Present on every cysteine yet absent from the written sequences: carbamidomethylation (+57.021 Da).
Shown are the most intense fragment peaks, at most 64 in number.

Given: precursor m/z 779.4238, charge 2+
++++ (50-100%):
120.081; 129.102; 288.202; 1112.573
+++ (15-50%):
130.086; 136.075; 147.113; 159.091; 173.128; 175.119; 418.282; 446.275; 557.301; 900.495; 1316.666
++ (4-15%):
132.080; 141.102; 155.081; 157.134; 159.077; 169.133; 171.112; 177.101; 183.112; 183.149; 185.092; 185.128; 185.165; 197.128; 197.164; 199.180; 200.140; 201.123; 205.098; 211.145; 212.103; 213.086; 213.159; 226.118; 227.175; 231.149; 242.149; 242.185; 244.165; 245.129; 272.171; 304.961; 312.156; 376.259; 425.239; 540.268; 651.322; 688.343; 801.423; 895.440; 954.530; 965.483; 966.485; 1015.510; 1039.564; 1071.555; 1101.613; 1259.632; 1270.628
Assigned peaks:
y1 +R 175.119
y2 +I 288.202
y5 +PGD 557.301
y6 +M 688.343
y7 +I 801.423
y8 +V 900.495
y9 +D 1015.510
y10 +P 1112.573
y11 +F 1259.632
y12 +G 1316.666
b2 +KL 242.185
b4 +GF 446.275
b12 1270.628
y5-NH3 540.268
a4 418.282
internal PG 155.081
internal LG 171.112
internal GF-CO 177.101
internal PD-CO 185.092
internal VI-CO 185.165
internal GF 205.098
internal PD 213.086
internal VI 213.159
internal FP 245.129
internal PDV 312.156
internal PDVI 425.239
imm(F) 120.081
Putative peptide: KLGFPDVIMPGDIR
Confidence: 99%
PTMs: none
Elemental formula: C71H116N18O19S
Share of listed intensity explained: 55%
Protein match: Dedicator of cytokinesis protein 3 (Dock3, Q8CIQ7)
Location: 408-421
Species: Mus musculus
Precursor neutral mass: 1556.833 Da

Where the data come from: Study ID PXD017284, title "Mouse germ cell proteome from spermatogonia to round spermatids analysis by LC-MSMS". The sample derives from Mus musculus. Proteolytic enzyme: trypsin. These are HCD spectra acquired on Q Exactive HF.